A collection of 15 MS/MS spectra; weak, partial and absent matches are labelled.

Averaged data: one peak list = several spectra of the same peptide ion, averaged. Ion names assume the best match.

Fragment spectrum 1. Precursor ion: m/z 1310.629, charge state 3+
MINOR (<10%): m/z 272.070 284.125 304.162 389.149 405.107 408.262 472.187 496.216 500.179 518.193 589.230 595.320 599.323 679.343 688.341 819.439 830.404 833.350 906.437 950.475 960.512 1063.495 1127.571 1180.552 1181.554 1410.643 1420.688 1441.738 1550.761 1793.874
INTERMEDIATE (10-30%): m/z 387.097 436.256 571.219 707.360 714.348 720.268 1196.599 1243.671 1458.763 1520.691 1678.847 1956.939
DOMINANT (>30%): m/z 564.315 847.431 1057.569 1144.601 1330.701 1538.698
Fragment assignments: y2 +ER (304.162), y4 +FL (564.315), y5 +D (679.343), y7 +PA (847.431), y8 +L (960.512), y9 +P (1057.569), y10 +S (1144.601), y11 +V (1243.671), y12 +S (1330.701), y13 +Q (1458.763), y15 +GY (1678.847), y16 +D (1793.874), y17 +Y (1956.939), y21²⁺ (1196.599), b3 +EC(+57.02)D (405.107), b4 +L (518.193), b5 +A (589.230), b6 +M (720.268), b7 +L (833.350), b10 +PLH (1180.552), b12 +TE (1410.643), b13 +Q (1538.698), y7-NH3 (830.404), y10-NH3 (1127.571), y13-NH3 (1441.738), b2-H2O (272.070), b3-H2O (387.097), b4-H2O (500.179), b5-H2O (571.219), b13-H2O (1520.691), internal-PAD (284.125), internal-C(+57.02)DL (389.149), internal-PPQI (436.256), internal-HTEQ (496.216), internal-PPQIY (599.323), internal-PPQIYD (714.348), b10 iso1 (1181.554)
Best candidate: EC(+57.02)DLAMLPLHTEQPPQIYDGYQSVSPLPADFLER, firm, 99%
Intensity explained: 91%; Backbone bonds with an ion: 21 of 33

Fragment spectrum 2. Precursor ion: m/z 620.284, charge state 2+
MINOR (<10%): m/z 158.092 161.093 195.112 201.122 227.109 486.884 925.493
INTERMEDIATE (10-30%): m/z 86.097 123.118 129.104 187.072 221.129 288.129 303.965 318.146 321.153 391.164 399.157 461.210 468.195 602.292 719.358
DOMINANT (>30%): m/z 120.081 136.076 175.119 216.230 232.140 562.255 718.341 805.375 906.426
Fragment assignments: y1 +R (175.119), y2 +G (232.140), y4 +NN(+0.98) (461.210), y5 +T (562.255), y7 +GV (718.341), y8 +S (805.375), y9 +T (906.426), b2 +EG (187.072), y1-NH3 (158.092), internal-VT (201.122), imm. F (120.081)
Best candidate: EGFTSGVTNN(+0.98)GR, firm, 98%
Intensity explained: 57%; Backbone bonds with an ion: 8 of 11

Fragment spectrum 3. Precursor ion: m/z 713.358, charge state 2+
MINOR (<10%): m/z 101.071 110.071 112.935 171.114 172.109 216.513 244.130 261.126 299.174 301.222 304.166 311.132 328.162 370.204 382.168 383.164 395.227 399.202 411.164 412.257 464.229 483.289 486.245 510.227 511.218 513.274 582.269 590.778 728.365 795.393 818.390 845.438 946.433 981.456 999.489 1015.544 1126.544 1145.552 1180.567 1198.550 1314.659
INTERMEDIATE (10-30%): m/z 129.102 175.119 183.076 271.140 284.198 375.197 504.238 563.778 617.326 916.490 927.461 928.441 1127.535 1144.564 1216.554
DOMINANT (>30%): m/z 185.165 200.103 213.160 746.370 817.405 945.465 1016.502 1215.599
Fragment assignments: y1 +R (175.119), y8 (845.438), y9 +A (916.490), y10 +V (1015.544), b4 (411.164), b5 +V (510.227), b10²⁺ (464.229), a4 (383.164), imm. H (110.071)
Best candidate: DSAHVASASTIPNR, good, 90%
Intensity explained: 8%; Backbone bonds with an ion: 5 of 13

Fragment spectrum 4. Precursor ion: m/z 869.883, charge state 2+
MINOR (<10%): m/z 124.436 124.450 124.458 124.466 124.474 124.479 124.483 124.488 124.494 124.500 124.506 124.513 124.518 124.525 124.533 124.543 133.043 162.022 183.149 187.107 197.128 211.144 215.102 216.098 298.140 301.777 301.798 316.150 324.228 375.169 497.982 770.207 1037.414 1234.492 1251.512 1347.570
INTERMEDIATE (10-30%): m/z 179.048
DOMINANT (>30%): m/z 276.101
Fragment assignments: y1 +C(+57.02) (179.048), y2 +P (276.101), y3 +V (375.169), b2 +DV (215.102), b3 +T (316.150), b12 (1251.512), b3-H2O (298.140), b12-NH3 (1234.492), b13-NH3 (1347.570), a2 (187.107), internal-VP (197.128), internal-NT (216.098), imm. C(cam) (133.043)
Best candidate: DVTFNTGDSEQGIVPC(+57.02), good, 90%
Intensity explained: 68%; Backbone bonds with an ion: 6 of 15

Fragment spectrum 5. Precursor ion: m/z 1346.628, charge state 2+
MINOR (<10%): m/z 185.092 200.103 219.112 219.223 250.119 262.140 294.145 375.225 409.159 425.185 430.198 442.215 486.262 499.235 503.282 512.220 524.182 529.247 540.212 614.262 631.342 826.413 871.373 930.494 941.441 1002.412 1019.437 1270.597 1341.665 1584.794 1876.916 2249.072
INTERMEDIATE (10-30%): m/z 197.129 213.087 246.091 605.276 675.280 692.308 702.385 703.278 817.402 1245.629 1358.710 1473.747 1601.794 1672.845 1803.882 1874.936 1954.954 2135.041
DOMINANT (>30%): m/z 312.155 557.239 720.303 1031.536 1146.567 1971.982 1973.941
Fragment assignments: y2 +DK (262.140), y3 +I (375.225), y4 +Q (503.282), y5 +Q (631.342), y6 +A (702.385), y7 +D (817.402), y8 +L (930.494), y9 +T (1031.536), y10 +D (1146.567), y11 +V (1245.629), y12 +L (1358.710), y13 +D (1473.747), y14 +Q (1601.794), y15 +A (1672.845), y16 +M (1803.882), y17 +A (1874.936), y18 +P (1971.982), y19 +Y (2135.041), b2 +DP (213.087), b3 +V (312.155), y4-NH3 (486.262), y14-NH3 (1584.794), y18-NH3 (1954.954), b3-H2O (294.145), b4-H2O (425.185), b5-H2O (540.212), b6-H2O (703.278), b8-H2O (871.373), b9-H2O (1002.412), a2 (185.092), internal-PV (197.129), internal-AQ (200.103), internal-PAMAQ (499.235), internal-PAMAQD (614.262)
Best candidate: DPVMN(+0.98)YPAMAQDLVDTLDAQQIDK, firm, 99%
Intensity explained: 64%; Backbone bonds with an ion: 20 of 23

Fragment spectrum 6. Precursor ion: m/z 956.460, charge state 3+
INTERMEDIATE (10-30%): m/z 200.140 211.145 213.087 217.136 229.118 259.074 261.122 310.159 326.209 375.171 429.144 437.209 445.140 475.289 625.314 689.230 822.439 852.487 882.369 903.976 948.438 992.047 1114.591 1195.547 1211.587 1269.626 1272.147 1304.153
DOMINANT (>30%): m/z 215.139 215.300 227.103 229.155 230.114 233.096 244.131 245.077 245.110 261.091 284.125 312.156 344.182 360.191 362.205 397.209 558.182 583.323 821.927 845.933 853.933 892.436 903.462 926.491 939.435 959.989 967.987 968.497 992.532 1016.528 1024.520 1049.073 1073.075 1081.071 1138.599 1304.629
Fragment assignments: y3 +SQK (362.205), y4 +L (475.289), y14²⁺ (853.933), y15²⁺ +V (903.462), y16²⁺ +E (967.987), y17²⁺ +L (1024.520), y18²⁺ +I (1081.071), y22²⁺ (1304.153), b2 +EM (261.091), y14-CH4SO²⁺ (821.927), y17-CH4SO²⁺ (992.532), y18-CH4SO²⁺ (1049.073), y22-CH4SO²⁺ (1272.147), b4-H2O (429.144), b5-H2O (558.182), b6-H2O (689.230), a2 (233.096), y14-CH4SO²⁺ iso1 (822.439), y15²⁺ iso1 (903.976), y16²⁺ iso1 (968.497)
Best candidate: EMADEMILEVGLQM(+15.99)MREELQLSQK, tentative, 55%; or EMADEMILEVGLQMM(+15.99)REELQLSQK, speculative, 35%
The site of the modification is ambiguous.

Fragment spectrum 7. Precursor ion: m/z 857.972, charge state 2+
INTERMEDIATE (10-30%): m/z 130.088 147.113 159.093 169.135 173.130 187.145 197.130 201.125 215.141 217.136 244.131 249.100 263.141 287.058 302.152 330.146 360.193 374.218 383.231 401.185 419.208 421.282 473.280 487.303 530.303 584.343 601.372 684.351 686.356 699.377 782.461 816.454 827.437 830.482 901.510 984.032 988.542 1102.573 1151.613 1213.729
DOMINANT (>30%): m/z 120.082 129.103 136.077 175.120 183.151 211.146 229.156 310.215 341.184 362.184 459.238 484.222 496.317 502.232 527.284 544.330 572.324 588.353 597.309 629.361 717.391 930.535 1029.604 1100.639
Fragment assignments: y1 +K (147.113), y9 (930.535), y10 +V (1029.604), y11 +A (1100.639), y12 +I (1213.729), b3 +E(-18.01)AF (330.146), b4 +A (401.185), b5 +T (502.232), b7 +IA (686.356), y1-H2O (129.103), y1-NH3 (130.088), b5-H2O (484.222), b6-H2O (597.309), b14-NH3²⁺ (684.351), a3 (302.152), imm. F (120.082)
Best candidate: E(-18.01)AFATIAVAADKVDALK, good, 90%
Intensity explained: 27%; Backbone bonds with an ion: 7 of 16

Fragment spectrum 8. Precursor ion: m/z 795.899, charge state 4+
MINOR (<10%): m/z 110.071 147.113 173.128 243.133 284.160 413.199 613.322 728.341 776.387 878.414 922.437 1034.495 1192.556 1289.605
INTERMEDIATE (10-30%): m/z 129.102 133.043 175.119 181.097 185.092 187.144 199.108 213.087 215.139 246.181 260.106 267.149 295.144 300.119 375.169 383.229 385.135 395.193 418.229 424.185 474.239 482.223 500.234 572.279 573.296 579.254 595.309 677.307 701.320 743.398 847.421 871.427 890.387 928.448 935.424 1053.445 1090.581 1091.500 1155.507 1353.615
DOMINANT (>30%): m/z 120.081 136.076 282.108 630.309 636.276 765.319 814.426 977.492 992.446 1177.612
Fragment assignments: y1 +R (175.119), y7 (890.387), y9 +SN (1091.500), y13²⁺ (728.341), y17²⁺ (922.437), b2 +EI (243.133), y14-NH3²⁺ (776.387), b7-H2O²⁺ (418.229), a2 (215.139), imm. H (110.071), imm. F (120.081), imm. C(cam) (133.043)
Best candidate: EIVHFQVGSINLSTSIGVAHSNEC(+57.02)PTVER, tentative, 60%

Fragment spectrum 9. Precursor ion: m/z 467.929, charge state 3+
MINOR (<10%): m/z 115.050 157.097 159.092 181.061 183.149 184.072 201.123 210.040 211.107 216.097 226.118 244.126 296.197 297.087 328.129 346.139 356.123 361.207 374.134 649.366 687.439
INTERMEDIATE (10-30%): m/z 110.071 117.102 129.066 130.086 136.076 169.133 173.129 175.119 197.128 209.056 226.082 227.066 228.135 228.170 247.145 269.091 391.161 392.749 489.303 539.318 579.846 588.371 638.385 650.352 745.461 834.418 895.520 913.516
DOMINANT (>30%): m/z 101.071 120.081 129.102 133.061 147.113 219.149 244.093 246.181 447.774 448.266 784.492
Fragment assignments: y1 +K (147.113), y2 +V (246.181), y3 +D (361.207), y4 +K (489.303), y5 +V (588.371), y6 +V (687.439), y7 +P (784.492), y7²⁺ (392.749), y10²⁺ +FVQ (579.846), b2 +DQ (244.093), b3 +F (391.161), y1-H2O (129.102), y1-NH3 (130.086), y2-H2O (228.170), y8-NH3 (895.520), y8-H2O²⁺ (447.774), y8-NH3²⁺ (448.266), b2-H2O (226.082), b2-NH3 (227.066), b3-NH3 (374.134), a2 (216.097), internal-PV-CO (169.133), internal-PV (197.128), internal-FV-CO (219.149), internal-QP (226.118), internal-VQ (228.135), internal-KD (244.126), internal-FV (247.145), internal-PVV (296.197), internal-PVVKD (539.318), internal-PVVKDV (638.385), imm. Q (101.071), imm. F (120.081)
Best candidate: DQFVQPVVKDVK, firm, 99%
Intensity explained: 70%; Backbone bonds with an ion: 9 of 11

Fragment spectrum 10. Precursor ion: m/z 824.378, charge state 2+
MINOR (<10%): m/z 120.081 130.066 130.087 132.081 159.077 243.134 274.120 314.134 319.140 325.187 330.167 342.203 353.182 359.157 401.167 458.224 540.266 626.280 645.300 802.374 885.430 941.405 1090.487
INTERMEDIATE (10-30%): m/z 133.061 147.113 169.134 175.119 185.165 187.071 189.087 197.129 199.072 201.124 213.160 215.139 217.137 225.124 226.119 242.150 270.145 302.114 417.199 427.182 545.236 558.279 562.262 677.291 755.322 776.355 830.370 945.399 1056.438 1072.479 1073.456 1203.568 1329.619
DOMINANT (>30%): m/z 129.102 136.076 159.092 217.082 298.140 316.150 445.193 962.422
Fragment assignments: y1 +N (133.061), y2 +W (319.140), y4 +KD (562.262), y5 +D (677.291), y6 +V (776.355), y8 +GE (962.422), y9 +Q (1090.487), y10 +I (1203.568), b2 +DT (217.082), b3 +V (316.150), b4 +E (445.193), b5 +I (558.279), b12 (1329.619), y2-NH3 (302.114), y4-NH3 (545.236), y8-NH3 (945.399), y9-H2O (1072.479), y9-NH3 (1073.456), b2-H2O (199.072), b3-H2O (298.140), b4-H2O (427.182), b5-H2O (540.266), a2 (189.087), a4 (417.199), internal-GE-CO (159.077), internal-GE (187.071), internal-TV (201.124), internal-EI-CO (215.139), internal-EI-H2O (225.124), internal-IQ (242.150), internal-EI (243.134), internal-TVE (330.167), internal-VEI (342.203), internal-DKD (359.157), internal-GEVD (401.167), internal-VDKD (458.224), imm. W (159.092)
Best candidate: DTVEIQGEVDKDWN, firm, 99%
Intensity explained: 67%; Backbone bonds with an ion: 10 of 13

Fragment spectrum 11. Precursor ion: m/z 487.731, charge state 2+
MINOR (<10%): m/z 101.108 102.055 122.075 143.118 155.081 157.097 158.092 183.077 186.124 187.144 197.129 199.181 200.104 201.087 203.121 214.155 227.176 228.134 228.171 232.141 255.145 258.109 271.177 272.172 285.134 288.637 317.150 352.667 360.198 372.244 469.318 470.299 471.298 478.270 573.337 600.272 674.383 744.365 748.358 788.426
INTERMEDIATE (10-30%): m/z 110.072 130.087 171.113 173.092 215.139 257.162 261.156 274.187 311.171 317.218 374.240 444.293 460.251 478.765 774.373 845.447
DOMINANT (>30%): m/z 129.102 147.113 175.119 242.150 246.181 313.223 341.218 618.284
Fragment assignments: y1 +R (175.119), y2 +G (232.141), y3 +Q (360.198), y5 +EE (618.284), y7 +GV (774.373), b2 +EA (201.087), b3 +G (258.109), y1-NH3 (158.092), y5-H2O (600.272), b2-H2O (183.077), a1 (102.055), a2 (173.092)
Best candidate: EAGVEEQGR, firm, 99%
Intensity explained: 16%; Backbone bonds with an ion: 6 of 8

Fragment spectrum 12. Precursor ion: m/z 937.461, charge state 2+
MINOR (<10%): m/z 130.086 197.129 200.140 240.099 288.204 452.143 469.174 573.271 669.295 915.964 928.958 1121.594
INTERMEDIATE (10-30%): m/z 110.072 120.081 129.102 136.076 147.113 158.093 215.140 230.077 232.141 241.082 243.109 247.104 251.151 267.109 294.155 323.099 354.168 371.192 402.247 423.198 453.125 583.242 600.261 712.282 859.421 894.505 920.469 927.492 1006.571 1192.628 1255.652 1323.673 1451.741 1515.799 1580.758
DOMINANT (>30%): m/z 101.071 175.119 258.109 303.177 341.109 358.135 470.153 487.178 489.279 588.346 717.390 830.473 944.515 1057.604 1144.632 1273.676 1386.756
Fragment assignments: y1 +R (175.119), y2 +G (232.141), y3 +A (303.177), y4 +V (402.247), y5 +S (489.279), y6 +V (588.346), y7 +E (717.390), y8 +I (830.473), y9 +N (944.515), y10 +L (1057.604), y11 +S (1144.632), y12 +E (1273.676), y13 +L (1386.756), y14 +E (1515.799), y1-NH3 (158.093), y9-NH3 (927.492), b3-H2O (341.109), b4-H2O (470.153), b5-H2O (583.242), b6-H2O (712.282), internal-QE-H2O (240.099), internal-QE (258.109), internal-QEL (371.192), imm. Q (101.071)
Best candidate: DN(+0.98)QELESLNIEVSVAGR, good, 95%
Intensity explained: 61%; Backbone bonds with an ion: 14 of 16

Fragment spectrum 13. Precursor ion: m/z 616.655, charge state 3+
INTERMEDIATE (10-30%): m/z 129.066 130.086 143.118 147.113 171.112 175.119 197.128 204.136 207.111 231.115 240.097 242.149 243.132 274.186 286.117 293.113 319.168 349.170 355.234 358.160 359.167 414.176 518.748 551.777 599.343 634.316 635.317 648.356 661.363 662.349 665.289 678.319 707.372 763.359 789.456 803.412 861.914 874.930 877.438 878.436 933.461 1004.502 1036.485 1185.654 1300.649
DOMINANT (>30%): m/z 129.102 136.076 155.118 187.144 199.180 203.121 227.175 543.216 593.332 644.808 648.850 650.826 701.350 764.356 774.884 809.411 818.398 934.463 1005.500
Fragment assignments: y1 +R (175.119), y6 (661.363), y7 +K (789.456), y11 (1185.654), y11²⁺ (593.332), y14²⁺ +YEQ (803.412), b2 +EI (243.132), y12-H2O²⁺ (648.356), y12-NH3²⁺ (648.850), imm. Y (136.076)
Best candidate: EIYEQPN(+0.98)AIKNTLTGR, good, 85%
Intensity explained: 18%; Backbone bonds with an ion: 5 of 15

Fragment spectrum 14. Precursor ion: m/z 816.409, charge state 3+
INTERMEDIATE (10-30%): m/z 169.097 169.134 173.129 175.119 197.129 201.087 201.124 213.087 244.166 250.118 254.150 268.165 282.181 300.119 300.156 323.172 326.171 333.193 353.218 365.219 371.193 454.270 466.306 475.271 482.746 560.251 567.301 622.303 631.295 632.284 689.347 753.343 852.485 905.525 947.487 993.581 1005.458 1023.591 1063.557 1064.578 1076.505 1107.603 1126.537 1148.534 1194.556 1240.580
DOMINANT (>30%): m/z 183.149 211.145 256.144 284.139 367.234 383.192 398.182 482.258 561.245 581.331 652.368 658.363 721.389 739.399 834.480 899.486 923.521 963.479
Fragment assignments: y2 +WK (333.193), y4 +AA (475.271), y5 +M(+15.99) (622.303), y6 +M (753.343), y8 +PL (963.479), y9 +Y (1126.537), b2 +DP (213.087), b3 +L (326.171), b4 +G (383.192), b5 +V (482.258), b6 +V (581.331), b7 +A (652.368), b8 +S (739.399), b9 +I (852.485), b10 +A (923.521), y6-CH4SO (689.347), y8-CH4SO (899.486), b8-H2O (721.389), b9-H2O (834.480), a5 (454.270), internal-PLG (268.165), internal-IAP (282.181), internal-PLGV (367.234), internal-PLGVV (466.306), internal-PLMM(+15.99)A (560.251), internal-PLMM(+15.99)AA (631.295)
Best candidate: DPLGVVASIAPWN(+0.98)YPLMM(+15.99)AAWK, good, 95%
Intensity explained: 49%; Backbone bonds with an ion: 15 of 21

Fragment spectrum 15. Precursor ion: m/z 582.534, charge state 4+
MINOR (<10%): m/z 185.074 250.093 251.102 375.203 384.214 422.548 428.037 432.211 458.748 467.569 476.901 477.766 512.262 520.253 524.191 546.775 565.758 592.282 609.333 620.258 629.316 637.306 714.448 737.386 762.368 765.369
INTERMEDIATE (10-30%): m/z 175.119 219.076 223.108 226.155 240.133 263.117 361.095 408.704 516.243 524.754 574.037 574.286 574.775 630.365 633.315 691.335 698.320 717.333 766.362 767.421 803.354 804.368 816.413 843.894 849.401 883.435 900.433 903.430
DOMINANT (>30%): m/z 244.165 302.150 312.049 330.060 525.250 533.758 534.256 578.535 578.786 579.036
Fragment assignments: y2 +PK (244.165), b2 +E(-18.01)K (240.133), b8²⁺ (458.748), b11²⁺ +PDH (633.315), b11³⁺ (422.548), b12³⁺ +Y (476.901), b14²⁺ +EE (843.894), b15²⁺ +I (900.433), y2-H2O (226.155), b2-NH3 (223.108)
Best candidate: E(-18.01)KGEAYKKPDHYEEIHM(+15.99)PK, fair, 80%; or E(-18.01)KGEAYKKP(+15.99)DHYEEIHMPK, speculative, 5%
The site of the modification is ambiguous.

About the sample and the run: Sample organism: Escherichia coli. Dissociation method: HCD.